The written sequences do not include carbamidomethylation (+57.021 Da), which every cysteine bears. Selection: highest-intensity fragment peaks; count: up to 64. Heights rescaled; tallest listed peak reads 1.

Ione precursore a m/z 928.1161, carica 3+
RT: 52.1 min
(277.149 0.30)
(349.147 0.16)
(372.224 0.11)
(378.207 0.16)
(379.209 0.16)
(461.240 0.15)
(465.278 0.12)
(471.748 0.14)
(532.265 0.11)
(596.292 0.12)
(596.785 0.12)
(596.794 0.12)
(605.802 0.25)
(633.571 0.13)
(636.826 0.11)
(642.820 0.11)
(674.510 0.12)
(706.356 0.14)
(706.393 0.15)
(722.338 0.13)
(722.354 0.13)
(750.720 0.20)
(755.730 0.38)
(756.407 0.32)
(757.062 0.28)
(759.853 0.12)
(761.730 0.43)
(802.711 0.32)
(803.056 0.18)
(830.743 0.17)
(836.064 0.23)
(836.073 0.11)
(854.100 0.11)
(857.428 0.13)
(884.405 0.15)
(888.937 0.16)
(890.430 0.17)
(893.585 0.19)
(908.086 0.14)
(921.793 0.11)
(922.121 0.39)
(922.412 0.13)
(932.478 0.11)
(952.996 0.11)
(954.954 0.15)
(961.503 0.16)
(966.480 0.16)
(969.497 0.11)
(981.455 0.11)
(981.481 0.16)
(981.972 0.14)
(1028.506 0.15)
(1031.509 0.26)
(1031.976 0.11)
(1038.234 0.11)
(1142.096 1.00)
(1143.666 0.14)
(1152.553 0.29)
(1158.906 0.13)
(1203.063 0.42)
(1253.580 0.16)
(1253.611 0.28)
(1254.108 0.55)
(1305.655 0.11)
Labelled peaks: 888.937 = y15(2+), 981.972 = y17(2+) +AD, 1031.509 = y18(2+) +V, 1152.553 = y21(2+) +NGA, 1203.063 = y22(2+) +T, 1253.611 = y23(2+) +T, 836.073 = y23(3+), 890.430 = y24(3+) +Y, 378.207 = b3 +IYT, 471.748 = y8-17(2+), 461.240 = b4-18, 922.121 = precursor-18(3+), 1254.108 = y23(2+) 13C
Likeliest peptide: IYTTNGAVADYFSTYGVTDISN[Deamidated]PRR (outside chance, 35%) / something unlisted (favoured, 65%)
Measured neutral mass: 2781.326 Da

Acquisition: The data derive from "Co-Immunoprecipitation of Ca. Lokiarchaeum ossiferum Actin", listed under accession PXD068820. Taxonomy: Candidatus Lokiarchaeum ossiferum. Digestion: trypsin. Note that the instrument was timsTOF HT.